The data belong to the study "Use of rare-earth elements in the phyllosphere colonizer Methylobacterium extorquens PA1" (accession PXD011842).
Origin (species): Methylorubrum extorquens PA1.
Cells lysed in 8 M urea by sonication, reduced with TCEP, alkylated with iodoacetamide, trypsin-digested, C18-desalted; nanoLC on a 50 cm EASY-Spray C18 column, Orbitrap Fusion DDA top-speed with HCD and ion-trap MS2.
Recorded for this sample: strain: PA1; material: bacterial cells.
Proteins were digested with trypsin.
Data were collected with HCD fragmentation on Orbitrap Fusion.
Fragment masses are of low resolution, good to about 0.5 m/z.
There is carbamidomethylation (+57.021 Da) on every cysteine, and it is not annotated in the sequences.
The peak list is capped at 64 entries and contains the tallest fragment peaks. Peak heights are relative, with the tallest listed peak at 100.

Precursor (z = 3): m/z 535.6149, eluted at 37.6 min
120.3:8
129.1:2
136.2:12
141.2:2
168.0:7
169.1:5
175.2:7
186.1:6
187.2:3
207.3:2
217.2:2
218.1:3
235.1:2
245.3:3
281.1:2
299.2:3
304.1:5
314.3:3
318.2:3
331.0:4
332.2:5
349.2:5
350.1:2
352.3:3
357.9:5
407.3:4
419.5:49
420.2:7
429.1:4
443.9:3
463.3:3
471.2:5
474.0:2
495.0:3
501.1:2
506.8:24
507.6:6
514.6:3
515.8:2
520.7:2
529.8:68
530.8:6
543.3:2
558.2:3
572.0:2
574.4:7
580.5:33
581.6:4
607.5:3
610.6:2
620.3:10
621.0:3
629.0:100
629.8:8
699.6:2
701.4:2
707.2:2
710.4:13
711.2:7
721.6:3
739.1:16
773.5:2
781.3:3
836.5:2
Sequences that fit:
#1 QGYPFAQVRPTGQR (very strong)
Mods: none
Theoretical neutral mass: 1603.8219 Da
From protein: Outer membrane protein assembly factor BamA (bamA, A0A2N9ASX0)
Protein positions: 329-342
Order taken from the database: A6-Q7, V8-Q13
Peaks accounted for: 120.3 = F immonium | 136.2 = Y immonium | 175.2 = y1+ | 186.1 = b2+ | 349.2 = b3+ | 407.3 = y7++ | 419.5 = y11+++ | 506.8 = y9++ | 529.8 = precursor-H2O+++ | 580.5 = y10++ | 620.3 = y11-NH3++ or y11-H2O++ | 629.0 = y11++ | 710.4 = y12++ | 739.1 = y13++